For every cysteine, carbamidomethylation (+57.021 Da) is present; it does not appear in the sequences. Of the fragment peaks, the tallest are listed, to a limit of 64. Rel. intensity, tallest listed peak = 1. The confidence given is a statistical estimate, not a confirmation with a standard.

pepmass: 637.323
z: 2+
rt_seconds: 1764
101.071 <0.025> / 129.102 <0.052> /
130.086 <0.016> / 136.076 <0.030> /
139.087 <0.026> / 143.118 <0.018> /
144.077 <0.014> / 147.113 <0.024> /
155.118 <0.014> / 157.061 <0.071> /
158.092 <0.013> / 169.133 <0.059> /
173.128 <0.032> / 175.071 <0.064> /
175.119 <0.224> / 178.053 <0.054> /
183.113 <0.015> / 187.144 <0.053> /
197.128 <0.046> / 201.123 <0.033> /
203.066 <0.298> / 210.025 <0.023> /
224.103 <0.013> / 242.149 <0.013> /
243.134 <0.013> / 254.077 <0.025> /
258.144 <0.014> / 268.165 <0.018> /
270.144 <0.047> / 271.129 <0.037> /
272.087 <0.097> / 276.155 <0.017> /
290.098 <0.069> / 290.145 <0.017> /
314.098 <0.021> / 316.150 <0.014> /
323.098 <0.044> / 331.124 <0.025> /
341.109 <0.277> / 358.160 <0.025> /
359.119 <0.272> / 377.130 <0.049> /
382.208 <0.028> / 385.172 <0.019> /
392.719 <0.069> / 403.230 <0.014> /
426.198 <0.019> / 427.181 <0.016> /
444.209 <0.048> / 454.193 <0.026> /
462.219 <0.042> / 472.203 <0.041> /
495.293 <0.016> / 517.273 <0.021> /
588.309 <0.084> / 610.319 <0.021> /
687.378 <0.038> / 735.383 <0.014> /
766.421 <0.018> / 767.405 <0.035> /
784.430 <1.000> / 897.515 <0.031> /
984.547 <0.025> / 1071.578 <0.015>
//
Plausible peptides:
  SDSSIPVANIDR: 99%
Chemical formula: C52H88N16O21; Backbone bonds with an ion: 10 of 11; Neutral mass: 1272.631 Da; Stretches of unproven order: S1-D2
Matched peaks:
| m/z | ion |
|---|---|
| 158.092 | y(1)-NH3 |
| 169.133 | PV-CO internal |
| 173.128 | SI-CO internal |
| 175.071 | a(2) |
| 175.119 | y(1) |
| 183.113 | SI-H2O internal |
| 197.128 | PV internal |
| 201.123 | SI internal |
| 203.066 | b(2) |
| 268.165 | PVA internal |
| 272.087 | b(3)-H2O |
| 290.098 | b(3) |
| 290.145 | y(2) |
| 359.119 | b(4)-H2O |
| 377.130 | b(4) |
| 382.208 | PVAN internal |
| 392.719 | y(7) 2+ |
| 403.230 | y(3) |
| 472.203 | b(5)-H2O |
| 495.293 | PVANI internal |
| 517.273 | y(4) |
| 588.309 | y(5) |
| 610.319 | PVANID internal |
| 687.378 | y(6) |
| 766.421 | y(7)-H2O |
| 767.405 | y(7)-NH3 |
| 784.430 | y(7) |
| 897.515 | y(8) |
| 984.547 | y(9) |
| 1071.578 | y(10) |

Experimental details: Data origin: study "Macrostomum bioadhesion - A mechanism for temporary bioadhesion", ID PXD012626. The sample was prepared from Macrostomum lignano. Recorded for this sample: strain: DV1; material: adhesive footprints. Enzyme: trypsin. The mass spectrometer used was Q Exactive, with HCD as the fragmentation method.